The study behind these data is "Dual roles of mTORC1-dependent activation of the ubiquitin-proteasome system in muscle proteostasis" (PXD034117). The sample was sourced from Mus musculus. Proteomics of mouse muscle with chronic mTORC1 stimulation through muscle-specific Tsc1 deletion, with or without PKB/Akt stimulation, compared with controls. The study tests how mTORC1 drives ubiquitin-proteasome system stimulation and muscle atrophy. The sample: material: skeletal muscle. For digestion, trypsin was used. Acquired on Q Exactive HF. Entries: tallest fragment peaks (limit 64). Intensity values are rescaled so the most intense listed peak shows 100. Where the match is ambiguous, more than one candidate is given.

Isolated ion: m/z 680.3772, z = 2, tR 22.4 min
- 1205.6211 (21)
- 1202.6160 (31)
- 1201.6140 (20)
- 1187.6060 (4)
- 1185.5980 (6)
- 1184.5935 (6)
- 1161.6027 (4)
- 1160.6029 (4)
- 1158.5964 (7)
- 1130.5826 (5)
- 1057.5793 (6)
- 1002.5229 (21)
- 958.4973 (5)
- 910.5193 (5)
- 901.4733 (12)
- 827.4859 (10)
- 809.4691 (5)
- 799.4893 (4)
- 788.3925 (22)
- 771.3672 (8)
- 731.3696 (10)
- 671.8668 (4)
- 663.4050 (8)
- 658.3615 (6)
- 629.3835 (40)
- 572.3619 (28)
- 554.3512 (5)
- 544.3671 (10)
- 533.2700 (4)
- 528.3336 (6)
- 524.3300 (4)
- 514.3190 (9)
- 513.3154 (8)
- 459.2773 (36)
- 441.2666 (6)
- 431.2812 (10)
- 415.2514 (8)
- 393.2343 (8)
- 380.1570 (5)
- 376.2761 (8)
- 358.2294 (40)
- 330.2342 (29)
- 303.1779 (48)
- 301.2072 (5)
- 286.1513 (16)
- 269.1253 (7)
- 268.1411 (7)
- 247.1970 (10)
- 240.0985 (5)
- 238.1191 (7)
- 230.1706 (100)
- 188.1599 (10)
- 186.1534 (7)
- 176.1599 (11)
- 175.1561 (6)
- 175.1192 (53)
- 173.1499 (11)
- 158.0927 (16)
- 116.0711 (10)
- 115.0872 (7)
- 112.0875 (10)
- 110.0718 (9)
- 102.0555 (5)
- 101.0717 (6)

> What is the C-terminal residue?
Residue: arginine (R).

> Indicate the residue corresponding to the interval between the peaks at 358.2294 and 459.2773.
The gap amounts to 101.0479; the matching residue is threonine (T) at residue mass 101.0477.

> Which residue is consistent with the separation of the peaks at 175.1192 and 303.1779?
Gap of 128.0587 observed, consistent with residue mass 128.0586 for glutamine (Q).

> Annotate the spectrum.
y(1) +R 175.1192
y(2) +Q 303.1779
y(4) +TE 533.2700
y(6) +PT 731.3696
y(7) +G 788.3925
y(8) +L 901.4733
y(9) +T 1002.5229
b(1) +[TMT6plex]-Q 358.2294
b(2) +T 459.2773
b(3) +L 572.3619
b(4) +G 629.3835
b(6) +PT 827.4859
b(8) +TE 1057.5793
y(1)-17 158.0927
y(2)-17 286.1513
y(7)-17 771.3672
b(2)-18 441.2666
b(3)-18 554.3512
b(6)-18 809.4691
b(7)-18 910.5193
a(1) 330.2342
a(2) 431.2812
a(3) 544.3671
a(6) 799.4893
prec-17^2 671.8668
immonium Q 101.0717
immonium E 102.0555
immonium R-17 112.0875
tag ion 230.1706

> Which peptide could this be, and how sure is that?
[TMT6plex]-QTLGPTTEQR, 99%

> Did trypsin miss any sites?
There are none.

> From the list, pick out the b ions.
b1, b2, b3, b4, b6 and b8.

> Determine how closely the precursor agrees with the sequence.
m/z (calc) = 680.3751; error = +3.1 ppm.

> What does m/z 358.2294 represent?
m/z 358.2294 = b(1); the first residue (Q), charge 1+.